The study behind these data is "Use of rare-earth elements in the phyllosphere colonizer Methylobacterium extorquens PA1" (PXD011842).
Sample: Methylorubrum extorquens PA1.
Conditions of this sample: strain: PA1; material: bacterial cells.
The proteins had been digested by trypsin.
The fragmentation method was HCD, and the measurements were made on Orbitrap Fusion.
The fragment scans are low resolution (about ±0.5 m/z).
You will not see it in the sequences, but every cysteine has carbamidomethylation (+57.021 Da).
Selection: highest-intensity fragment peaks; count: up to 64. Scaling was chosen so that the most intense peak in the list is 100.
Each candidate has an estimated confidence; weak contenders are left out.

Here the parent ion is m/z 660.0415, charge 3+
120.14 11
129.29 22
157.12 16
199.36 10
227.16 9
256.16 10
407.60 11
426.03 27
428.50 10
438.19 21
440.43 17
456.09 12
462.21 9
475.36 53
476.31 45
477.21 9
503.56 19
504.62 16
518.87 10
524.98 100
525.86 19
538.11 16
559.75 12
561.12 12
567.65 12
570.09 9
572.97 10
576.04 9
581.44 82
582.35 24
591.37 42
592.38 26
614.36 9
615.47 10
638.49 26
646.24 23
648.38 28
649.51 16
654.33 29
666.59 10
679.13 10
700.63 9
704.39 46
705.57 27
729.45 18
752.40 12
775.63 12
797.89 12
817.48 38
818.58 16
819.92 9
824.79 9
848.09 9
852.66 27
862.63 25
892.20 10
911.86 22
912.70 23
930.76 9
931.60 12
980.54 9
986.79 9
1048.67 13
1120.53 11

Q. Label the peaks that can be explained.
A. 591.37 -> y5; 704.39 -> y6 +L; 817.48 -> y7 +L; 930.76 -> y8 +I; 700.63 -> y12++; 797.89 -> y14++ +HG; 911.86 -> y16++ +VE; 157.12 -> b1 +[+43.0058]-L; 256.16 -> b2 +V; 475.36 -> b8++; 1048.67 -> b9 +V; 524.98 -> b9++; 581.44 -> b10++ +I; 752.40 -> b13++ +LLD; 426.03 -> b7++ or b11+++; 654.33 -> precursor-H2O+++; 705.57 -> y6 13C; 818.58 -> y7 13C

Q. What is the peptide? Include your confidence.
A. [+43.0058]-LVEHGRDVVILLDSITR (confidence 85%)

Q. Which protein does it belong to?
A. Transcription termination factor Rho (rho, A0A2N9AUW6), residues 322 to 338.

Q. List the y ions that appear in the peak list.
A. y5, y6, y7, y8, y12, y14 and y16.

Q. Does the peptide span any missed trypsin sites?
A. 1, namely after R6.

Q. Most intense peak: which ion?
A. That peak, m/z 524.98, is b9++: the first 9 residues (LVEHGRDVV), charge 2+.